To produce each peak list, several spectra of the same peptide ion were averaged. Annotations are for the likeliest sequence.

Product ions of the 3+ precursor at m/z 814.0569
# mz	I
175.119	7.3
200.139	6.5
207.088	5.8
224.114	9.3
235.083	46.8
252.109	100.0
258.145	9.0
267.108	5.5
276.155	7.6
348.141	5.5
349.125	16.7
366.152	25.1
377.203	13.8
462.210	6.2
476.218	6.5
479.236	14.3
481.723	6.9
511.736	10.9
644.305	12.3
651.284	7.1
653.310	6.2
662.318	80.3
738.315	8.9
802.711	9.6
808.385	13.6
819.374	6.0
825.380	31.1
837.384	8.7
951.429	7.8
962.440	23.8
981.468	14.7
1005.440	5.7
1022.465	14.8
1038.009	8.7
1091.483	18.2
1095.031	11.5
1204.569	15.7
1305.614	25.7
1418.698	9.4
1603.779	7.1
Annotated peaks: 276.155: y2; 377.203: y3; 662.318: y6; 825.380: y7; 962.440: y8; 481.723: y8²⁺; 1091.483: y9; 1204.569: y10; 1305.614: y11; 653.310: y11²⁺; 1418.698: y12; 1603.779: y14; 981.468: y18²⁺; 1038.009: y19²⁺; 1095.031: y20²⁺; 252.109: b2; 366.152: b3; 479.236: b4; 651.284: b6; 738.315: b7; 837.384: b8; 951.429: b9; 476.218: b9²⁺; 1022.465: b10; 511.736: b10²⁺; 258.145: y2-H2O; 644.305: y6-H2O; 235.083: b2-NH3; 348.141: b3-H2O; 349.125: b3-NH3; 462.210: b4-NH3; 819.374: b8-H2O; 1005.440: b10-NH3; 224.114: a2; 267.108: internal EH
Call: NHNLGDSVNALTLEHYPGMTEK
Probability correct: 99%
PTMs: none
Chemical formula: C104H162N30O36S
Intensity explained: 93%
Protein's organism: Escherichia coli
Stretches of unproven order: N1-H2, G5-D6, P17-M19, E21-K22

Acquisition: Taxon: Escherichia coli. The spectra were recorded with HCD fragmentation.